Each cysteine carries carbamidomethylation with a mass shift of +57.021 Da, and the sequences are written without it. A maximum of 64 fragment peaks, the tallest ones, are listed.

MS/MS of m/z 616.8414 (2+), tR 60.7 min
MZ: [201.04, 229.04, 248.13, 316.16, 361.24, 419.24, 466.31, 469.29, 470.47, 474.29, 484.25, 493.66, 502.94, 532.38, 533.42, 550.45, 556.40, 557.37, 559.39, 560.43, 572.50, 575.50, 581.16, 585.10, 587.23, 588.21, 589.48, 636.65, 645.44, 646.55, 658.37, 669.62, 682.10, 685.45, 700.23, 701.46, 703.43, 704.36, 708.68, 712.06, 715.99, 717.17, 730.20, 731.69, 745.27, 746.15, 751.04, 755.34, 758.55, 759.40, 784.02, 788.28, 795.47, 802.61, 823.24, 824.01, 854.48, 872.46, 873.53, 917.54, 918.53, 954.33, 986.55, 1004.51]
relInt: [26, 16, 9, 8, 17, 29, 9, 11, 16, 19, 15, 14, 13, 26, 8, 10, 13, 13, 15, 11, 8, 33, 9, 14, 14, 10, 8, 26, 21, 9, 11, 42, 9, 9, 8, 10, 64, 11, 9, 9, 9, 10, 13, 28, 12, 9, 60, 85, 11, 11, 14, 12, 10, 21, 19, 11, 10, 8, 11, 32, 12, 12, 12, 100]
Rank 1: DLSS(fo)VQTLLTK, 90%
Modifications: formylation on S4
Molecular formula: C53H93N13O20
Calculated mass: 1231.6660 Da
Mass error: +1.8 ppm
Explained intensity: 40%
Bond coverage: 9 of 10
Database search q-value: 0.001
Observed mass: 1231.668 Da
Residues whose order the peaks leave open: T10-K11
Fragment ions:
  248.13 y2
  361.24 y3
  474.29 y4
  575.50 y5
  703.43 y6
  802.61 y7
  917.54 y8
  1004.51 y9
  502.94 y9++
  559.39 y10++
  229.04 b2
  316.16 b3
  658.37 b6
  872.46 b8
  557.37 y5-H2O
  685.45 y6-H2O
  986.55 y9-H2O
  854.48 b8-H2O
  201.04 a2
  704.36 y6 iso1
  918.53 y8 iso1

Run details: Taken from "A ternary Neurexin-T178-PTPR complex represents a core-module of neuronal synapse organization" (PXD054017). Organisms in this study: Mus musculus and Rattus norvegicus. Recorded for this sample: material: brain membrane fraction; treatment: control IgG affinity purification; method: Orbitrap Elite, CID top10. Digestion of the proteins employed trypsin. Which fragmentation method? CID. The fragment scans are low resolution (about ±0.5 m/z).